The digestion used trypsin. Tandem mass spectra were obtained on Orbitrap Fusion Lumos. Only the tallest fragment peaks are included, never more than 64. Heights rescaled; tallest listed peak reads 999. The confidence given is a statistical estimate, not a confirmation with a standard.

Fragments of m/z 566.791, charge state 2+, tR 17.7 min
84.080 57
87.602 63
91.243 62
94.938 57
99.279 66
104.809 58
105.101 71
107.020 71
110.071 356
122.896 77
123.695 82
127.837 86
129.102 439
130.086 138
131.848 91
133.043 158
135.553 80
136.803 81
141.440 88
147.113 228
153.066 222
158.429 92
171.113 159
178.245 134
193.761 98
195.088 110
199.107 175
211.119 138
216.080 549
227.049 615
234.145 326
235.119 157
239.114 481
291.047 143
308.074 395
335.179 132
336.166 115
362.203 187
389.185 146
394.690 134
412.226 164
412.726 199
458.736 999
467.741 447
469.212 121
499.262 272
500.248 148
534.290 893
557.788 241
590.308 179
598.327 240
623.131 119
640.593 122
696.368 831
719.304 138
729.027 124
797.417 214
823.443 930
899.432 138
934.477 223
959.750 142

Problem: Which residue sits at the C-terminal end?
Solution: Lysine, i.e. K.

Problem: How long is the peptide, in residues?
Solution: The peptide is 10 residues long.

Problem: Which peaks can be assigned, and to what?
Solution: 84.080 [immonium K-NH3], 110.071 [immonium H], 129.102 [y1-H2O], 130.086 [y1-NH3], 147.113 [y1], 171.113 [a2], 199.107 [b2], 234.145 [y2], 336.166 [b3], 458.736 [y8-H2O 2+], 467.741 [y8 2+], 500.248 [y4], 557.788 [p-H2O 2+], 696.368 [y6], 797.417 [y7], 899.432 [b8], 934.477 [y8]

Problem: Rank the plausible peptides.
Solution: TPHTPVHESK, 99%
Probable co-eluting peptide: C[+57.0215]M[+15.9949]PQVHGASK/2 at m/z 565.76, with 308.074 [b2], 362.203 [y4], 499.262 [y5], 598.327 [y6], 823.443 [y8]